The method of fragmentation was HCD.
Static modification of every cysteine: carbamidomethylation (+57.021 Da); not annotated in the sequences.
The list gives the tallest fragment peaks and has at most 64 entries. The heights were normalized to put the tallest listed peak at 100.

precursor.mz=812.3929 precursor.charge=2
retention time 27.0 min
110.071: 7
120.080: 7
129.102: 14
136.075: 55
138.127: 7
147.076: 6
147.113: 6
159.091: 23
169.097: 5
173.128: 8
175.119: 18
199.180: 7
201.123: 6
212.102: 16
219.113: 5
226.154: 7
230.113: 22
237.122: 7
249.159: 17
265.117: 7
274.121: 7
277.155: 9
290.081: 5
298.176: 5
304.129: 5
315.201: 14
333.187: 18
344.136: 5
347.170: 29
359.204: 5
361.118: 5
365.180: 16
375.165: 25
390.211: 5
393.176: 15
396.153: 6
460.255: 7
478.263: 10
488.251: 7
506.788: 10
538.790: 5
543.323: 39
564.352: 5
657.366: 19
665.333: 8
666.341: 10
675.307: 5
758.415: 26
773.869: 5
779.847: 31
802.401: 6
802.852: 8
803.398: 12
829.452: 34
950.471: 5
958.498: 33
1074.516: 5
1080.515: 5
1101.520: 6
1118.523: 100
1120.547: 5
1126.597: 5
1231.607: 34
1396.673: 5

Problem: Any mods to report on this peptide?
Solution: None to report.

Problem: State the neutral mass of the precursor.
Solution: Neutral mass: 1622.771 Da; formula: (m/z − 1.00728) × 2.

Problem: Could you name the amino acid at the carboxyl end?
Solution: Arginine, R.

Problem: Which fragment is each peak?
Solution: y10 1118.523, immonium Y 136.075, y5 543.323, y11 1231.607, y8 829.452, y9 958.498, y7 758.415, b4-H2O 375.165, b3 230.113, y6 657.366, y1 175.119, y3 333.187, int(YI-CO) 249.159, a4 365.180, b3-H2O 212.102, b4 393.176, int(YI) 277.155, int(TY) 265.117, int(TY-CO) 237.122, int(IC) 274.121, b5-H2O 488.251, int(CEA) 361.118, int(CE) 290.081

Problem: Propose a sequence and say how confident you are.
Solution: AGTYICEATNPIGTR, probability 0.99

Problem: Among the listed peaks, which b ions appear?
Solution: b3 and b4.

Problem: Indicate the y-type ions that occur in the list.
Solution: y1, y3, y5, y6, y7, y8, y9, y10 and y11.